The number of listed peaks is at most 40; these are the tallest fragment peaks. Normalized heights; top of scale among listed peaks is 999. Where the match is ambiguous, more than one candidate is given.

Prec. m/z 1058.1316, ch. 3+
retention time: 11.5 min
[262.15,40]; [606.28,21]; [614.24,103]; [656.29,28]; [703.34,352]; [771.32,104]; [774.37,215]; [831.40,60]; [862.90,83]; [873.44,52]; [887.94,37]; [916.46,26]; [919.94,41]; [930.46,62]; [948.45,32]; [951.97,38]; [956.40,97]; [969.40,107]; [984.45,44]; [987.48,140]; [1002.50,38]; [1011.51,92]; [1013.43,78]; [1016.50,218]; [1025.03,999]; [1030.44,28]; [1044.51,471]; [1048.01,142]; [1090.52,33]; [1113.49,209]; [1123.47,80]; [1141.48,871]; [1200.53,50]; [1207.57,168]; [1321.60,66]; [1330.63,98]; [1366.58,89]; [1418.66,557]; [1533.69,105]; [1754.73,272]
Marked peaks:
* 262.15 = y2
* 606.28 = y6
* 614.24 = int PQGSED
* 656.29 = b6
* 703.34 = y7
* 771.32 = b7
* 774.37 = y8
* 873.44 = y9
* 930.46 = y10
* 956.40 = b9
* 987.48 = y11
* 1013.43 = b10
* 1044.51 = y12
* 1113.49 = a11
* 1123.47 = b11-H2O
* 1141.48 = b11
* 1207.57 = y13
* 1321.60 = y14
* 1366.58 = b13
* 1418.66 = y15
* 1533.69 = y16
* 1754.73 = b17
Call: TAPRDDDGQGQPQGSEDPNYGGGVAPGTADSR, probability 99%
Calculated mass: 3171.3726 Da; Share of listed intensity explained: 66%; Protein match: non-specific serine/threonine protein kinase (PPAR00522_LOCUS7759, A0A7S0UWP0); Order not fixed by the main ion series: T1-D6, G8-Q9, P12-Q13, G14-E16, G27-D30, S31-R32

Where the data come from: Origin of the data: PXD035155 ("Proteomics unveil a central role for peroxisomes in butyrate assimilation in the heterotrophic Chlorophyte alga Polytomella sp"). This sample is of Polytomella sp. SAG 198.80 origin. Recorded for this sample: strain: SAG 198.80; material: cells; medium: HBP medium with butyrate (1 gC/L); time: exponential growth phase. Cleavage enzyme: trypsin. Run on Q Exactive HF.